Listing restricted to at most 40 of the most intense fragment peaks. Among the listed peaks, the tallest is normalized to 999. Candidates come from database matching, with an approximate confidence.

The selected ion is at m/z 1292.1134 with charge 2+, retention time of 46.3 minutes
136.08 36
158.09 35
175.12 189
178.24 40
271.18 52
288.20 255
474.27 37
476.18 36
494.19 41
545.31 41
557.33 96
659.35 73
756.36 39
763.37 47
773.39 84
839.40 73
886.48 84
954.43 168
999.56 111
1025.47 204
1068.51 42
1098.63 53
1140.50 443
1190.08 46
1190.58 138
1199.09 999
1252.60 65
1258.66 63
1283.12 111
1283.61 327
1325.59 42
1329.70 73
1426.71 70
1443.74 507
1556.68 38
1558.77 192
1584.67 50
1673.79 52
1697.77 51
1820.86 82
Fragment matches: 136.08: imm(Y); 158.09: y1-17; 175.12: y1; 271.18: y2-17; 288.20: y2; 474.27: y4; 476.18: b5-18; 494.19: b5; 545.31: y5; 659.35: y6; 756.36: y7-17; 763.37: b7; 773.39: y7; 886.48: y8; 954.43: b17-17(2+); 999.56: y9; 1025.47: b9; 1098.63: y10; 1140.50: b10; 1190.08: y21-18(2+); 1190.58: y21-17(2+); 1199.09: y21(2+); 1258.66: y11; 1283.12: precursor-18(2+); 1283.61: precursor-17(2+); 1325.59: b12; 1329.70: y12; 1426.71: y13-17; 1443.74: y13; 1556.68: a14; 1558.77: y14; 1584.67: b14; 1673.79: y15; 1697.77: b15; 1820.86: y16
Possible peptides:
- ADGSYIRFDDNAC(+57.02)VLLNNAGELR | 99%
Modified residues: carbamidomethylation on C13 | Elemental formula: C109H171N33O38S | Calculated mass: 2582.2183 Da | Backbone bonds with an ion: 17 of 22 | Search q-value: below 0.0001 | From protein: Large ribosomal subunit protein uL14 (rplN, A0A0H5B628) | Taxon: Prevotella intermedia | Measured neutral mass: 2582.212 Da

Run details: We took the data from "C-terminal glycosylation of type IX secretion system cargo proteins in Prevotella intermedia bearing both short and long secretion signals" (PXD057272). Material from Prevotella intermedia ATCC 25611 = DSM 20706 was analysed. Digestion was done with trypsin. Spectra from Orbitrap Fusion Lumos.